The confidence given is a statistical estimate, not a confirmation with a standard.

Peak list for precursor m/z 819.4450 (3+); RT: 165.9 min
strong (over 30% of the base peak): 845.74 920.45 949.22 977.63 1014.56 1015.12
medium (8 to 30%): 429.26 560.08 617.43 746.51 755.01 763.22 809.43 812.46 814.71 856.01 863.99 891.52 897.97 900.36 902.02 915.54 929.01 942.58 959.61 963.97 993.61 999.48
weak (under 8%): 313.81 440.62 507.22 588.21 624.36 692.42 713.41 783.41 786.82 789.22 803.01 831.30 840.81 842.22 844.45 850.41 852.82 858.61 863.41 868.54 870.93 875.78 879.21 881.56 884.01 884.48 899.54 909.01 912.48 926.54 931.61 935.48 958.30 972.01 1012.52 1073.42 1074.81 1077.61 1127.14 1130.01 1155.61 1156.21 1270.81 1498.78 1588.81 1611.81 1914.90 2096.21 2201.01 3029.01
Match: LAEKELC(+57.02)DVVLIDIVEGMPQGK
Certainty: almost certain
PTMs: carbamidomethylation on C7
Calculated monoisotopic mass: 2455.2702 Da
Precursor error: +17.5 ppm
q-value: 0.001
Protein: Malate dehydrogenase (mdh1, A0A975BMF4)
Position in protein: 21-42
Precursor neutral mass: 2455.313 Da
Fragment assignments: y4 (429.26), y5 (560.08), y6 (617.43), b12(2+) (692.42), y7 (746.51), b7 (844.45), y8 (845.74), b15(2+) (856.01), b16(2+) (920.45), a8 (931.61), b8-NH3 (942.58), b17(2+) (949.22), b8 (959.61), y18-H2O(2+) or y18-NH3(2+) (999.48), b18(2+) (1014.56), b20(2+) (1127.14), b21(2+) (1155.61), b11 (1270.81), b13 (1498.78), b14 (1611.81)

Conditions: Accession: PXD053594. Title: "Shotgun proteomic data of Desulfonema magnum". Material from Desulfonema magnum str. Montpellier was analysed. Digestion enzyme: trypsin. Spectra were acquired on Bruker Daltonics amaZon series. Expect fragment mass errors of up to 0.5 m/z.